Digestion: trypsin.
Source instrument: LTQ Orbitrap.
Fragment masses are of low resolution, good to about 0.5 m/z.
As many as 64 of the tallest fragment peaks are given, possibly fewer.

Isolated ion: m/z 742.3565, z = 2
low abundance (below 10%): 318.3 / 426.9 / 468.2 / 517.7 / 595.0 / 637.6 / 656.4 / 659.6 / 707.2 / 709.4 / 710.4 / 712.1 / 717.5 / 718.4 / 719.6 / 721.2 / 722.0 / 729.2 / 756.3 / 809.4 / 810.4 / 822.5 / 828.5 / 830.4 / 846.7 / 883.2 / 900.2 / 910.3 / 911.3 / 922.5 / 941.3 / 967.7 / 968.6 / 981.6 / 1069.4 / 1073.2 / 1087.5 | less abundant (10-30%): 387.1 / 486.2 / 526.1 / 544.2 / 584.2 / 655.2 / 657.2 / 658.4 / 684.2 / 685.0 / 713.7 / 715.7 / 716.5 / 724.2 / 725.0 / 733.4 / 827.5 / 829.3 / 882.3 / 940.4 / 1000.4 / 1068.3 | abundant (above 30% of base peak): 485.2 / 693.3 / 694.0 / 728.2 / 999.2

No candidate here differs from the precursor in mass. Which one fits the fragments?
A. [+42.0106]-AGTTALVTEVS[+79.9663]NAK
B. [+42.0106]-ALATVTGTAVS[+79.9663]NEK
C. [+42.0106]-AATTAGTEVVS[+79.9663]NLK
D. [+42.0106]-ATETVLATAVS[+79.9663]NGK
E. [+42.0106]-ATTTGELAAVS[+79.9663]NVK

D fits best. Ion types: b and y; matched: 3 for A, 2 for B, 2 for C, 13 for D and 1 for E.

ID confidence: very high, 99%
Peak identities: 318.3 [y3] | 387.1 [y4-H3PO4] | 485.2 [y4] | 526.1 [b5-H2O] | 544.2 [b5] | 584.2 [y5] | 655.2 [y6] | 656.4 [y6+i] | 657.2 [b6] | 693.3 [p-H3PO4^2] | 728.2 [b7] | 733.4 [p-H2O^2] | 756.3 [y7] | 809.4 [y8-H2O] | 810.4 [y8-H2O+i] | 827.5 [y8] | 828.5 [y8+i] | 829.3 [b8] | 830.4 [b8+i] | 882.3 [b9-H2O] | 883.2 [b9-H2O+i] | 922.5 [y9-H2O] | 940.4 [y9] | 999.2 [b10] | 1000.4 [b10+i] | 1068.3 [b11-H3PO4] | 1069.4 [b11-H3PO4+i]